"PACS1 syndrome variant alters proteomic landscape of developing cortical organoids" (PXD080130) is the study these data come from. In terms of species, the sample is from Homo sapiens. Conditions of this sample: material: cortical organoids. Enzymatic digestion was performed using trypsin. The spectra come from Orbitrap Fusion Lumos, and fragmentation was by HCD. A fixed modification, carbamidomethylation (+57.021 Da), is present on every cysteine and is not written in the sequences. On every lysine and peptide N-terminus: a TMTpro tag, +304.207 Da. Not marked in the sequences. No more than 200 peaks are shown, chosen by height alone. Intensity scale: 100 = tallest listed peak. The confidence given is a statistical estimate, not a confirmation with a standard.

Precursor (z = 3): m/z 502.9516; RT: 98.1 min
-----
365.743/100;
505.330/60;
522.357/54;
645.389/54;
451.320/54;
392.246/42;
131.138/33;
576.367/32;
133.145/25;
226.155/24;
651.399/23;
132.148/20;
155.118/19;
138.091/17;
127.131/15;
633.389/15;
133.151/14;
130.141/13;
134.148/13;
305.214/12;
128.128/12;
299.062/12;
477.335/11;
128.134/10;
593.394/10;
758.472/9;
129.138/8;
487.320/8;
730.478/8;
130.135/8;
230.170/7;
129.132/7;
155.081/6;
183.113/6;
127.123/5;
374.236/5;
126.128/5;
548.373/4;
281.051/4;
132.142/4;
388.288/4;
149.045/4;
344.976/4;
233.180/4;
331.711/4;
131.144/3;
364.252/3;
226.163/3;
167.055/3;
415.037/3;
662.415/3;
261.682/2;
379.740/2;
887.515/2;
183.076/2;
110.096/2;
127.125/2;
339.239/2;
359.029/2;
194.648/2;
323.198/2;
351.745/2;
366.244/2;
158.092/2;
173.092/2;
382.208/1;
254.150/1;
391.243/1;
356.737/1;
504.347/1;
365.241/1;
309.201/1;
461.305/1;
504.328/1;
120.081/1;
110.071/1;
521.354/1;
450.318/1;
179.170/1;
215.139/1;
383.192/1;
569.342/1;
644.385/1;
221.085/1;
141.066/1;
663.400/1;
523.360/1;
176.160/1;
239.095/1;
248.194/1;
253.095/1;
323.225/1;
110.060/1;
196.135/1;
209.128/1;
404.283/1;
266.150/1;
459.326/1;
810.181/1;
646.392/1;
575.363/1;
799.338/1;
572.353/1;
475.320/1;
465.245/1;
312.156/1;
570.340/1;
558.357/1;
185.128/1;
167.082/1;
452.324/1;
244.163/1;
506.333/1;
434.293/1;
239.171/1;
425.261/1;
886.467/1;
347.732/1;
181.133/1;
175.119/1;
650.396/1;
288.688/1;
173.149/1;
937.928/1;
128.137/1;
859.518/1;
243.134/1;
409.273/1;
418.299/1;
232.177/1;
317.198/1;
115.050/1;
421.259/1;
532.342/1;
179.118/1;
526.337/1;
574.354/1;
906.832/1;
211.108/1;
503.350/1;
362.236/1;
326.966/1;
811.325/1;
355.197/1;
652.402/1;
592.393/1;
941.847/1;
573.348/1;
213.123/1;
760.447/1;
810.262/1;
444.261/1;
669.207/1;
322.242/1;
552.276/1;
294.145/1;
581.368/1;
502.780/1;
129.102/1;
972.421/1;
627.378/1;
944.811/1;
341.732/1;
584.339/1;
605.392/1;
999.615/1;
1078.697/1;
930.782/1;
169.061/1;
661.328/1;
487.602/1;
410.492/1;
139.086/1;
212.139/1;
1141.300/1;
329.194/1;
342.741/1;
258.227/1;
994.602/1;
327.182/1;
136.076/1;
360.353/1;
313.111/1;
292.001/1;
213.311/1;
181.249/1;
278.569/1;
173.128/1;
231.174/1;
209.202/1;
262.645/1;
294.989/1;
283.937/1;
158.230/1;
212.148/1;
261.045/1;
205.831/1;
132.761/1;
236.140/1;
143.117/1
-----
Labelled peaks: 505.330 [b2]; 522.357 [y2]; 645.389 [b4-H3PO4]; 451.320 [y1]; 392.246 [b1]; 131.138 [tag reporter]; 576.367 [b3]; 133.145 [tag reporter]; 651.399 [y3]; 132.148 [tag reporter]; 127.131 [tag reporter]; 633.389 [y3-H2O]; 133.151 [tag reporter]; 130.141 [tag reporter]; 134.148 [tag reporter]; 305.214 [cleaved tag]; 128.128 [tag reporter]; 477.335 [a2]; 128.134 [tag reporter]; 758.472 [b5-H3PO4]; 129.138 [tag reporter]; 487.320 [b2-H2O]; 130.135 [tag reporter]; 129.132 [tag reporter]; 127.123 [tag reporter]; 374.236 [y4-NH3 2+]; 126.128 [tag reporter]; 548.373 [a3]; 132.142 [tag reporter]; 131.144 [tag reporter]; 364.252 [a1]; 226.163 [y1 2+]; 261.682 [y2 2+]; 887.515 [b6-H3PO4]; 127.125 [tag reporter]; 504.347 [y2-H2O]; 215.139 [IE-CO internal]; 523.360 [y2 13C]; 646.392 [b4-H3PO4 13C]; 558.357 [b3-H2O]; 185.128 [LA internal]; 452.324 [y1 13C]; 506.333 [b2 13C]; 434.293 [y1-NH3]; 128.137 [tag reporter]; 243.134 [IE internal]; 317.198 [y3-H2O 2+]; 652.402 [y3 13C]
ID: SLAS[Phospho]IEAK
Confidence: 0.99
Modified residues: phosphorylation on S4
Formula: C51[13C]14H114N11[15N]4O22P
Monoisotopic mass: 1505.8352 Da
Matched intensity: 65%
Backbone bonds with an ion: 6 of 7
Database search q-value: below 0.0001
Protein match: Protein ITPRID2 (ITPRID2, P28290)
Protein positions: 665-672
Observed mass: 1505.833 Da
Order not shown by the fragments: S4-I5